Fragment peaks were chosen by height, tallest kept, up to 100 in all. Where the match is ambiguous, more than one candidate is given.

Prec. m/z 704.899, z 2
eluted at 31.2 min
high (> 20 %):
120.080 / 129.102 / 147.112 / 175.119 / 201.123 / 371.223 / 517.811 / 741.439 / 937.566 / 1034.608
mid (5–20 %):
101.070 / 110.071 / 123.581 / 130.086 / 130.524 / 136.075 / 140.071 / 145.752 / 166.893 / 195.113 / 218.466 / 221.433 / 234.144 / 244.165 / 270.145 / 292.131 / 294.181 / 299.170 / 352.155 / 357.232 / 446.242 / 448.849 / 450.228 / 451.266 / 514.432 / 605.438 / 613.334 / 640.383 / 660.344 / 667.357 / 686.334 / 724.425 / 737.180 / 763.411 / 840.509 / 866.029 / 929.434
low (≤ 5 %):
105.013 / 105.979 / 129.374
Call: LSSSPPVPPRFPK
Probability: 99%
PTMs: none
Calculated monoisotopic mass: 1407.7874 Da
Bond coverage: 7 of 12
Measured neutral mass: 1407.783 Da
Matched peaks: {"120.08": "imm F", "129.10": "y1-18", "130.09": "y1-17", "147.11": "y1", "195.11": "internal-PP", "201.12": "b2", "244.17": "y2", "270.15": "b3-18", "294.18": "internal-PPV", "371.22": "y6^2", "517.81": "y9^2", "741.44": "y6", "840.51": "y7", "937.57": "y8", "1034.61": "y9"}

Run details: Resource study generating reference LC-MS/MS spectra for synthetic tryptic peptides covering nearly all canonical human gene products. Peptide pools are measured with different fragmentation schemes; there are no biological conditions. Sample conditions: run type: standard. Fragmentation method: HCD. No biological sample was used; the peptides were synthesised.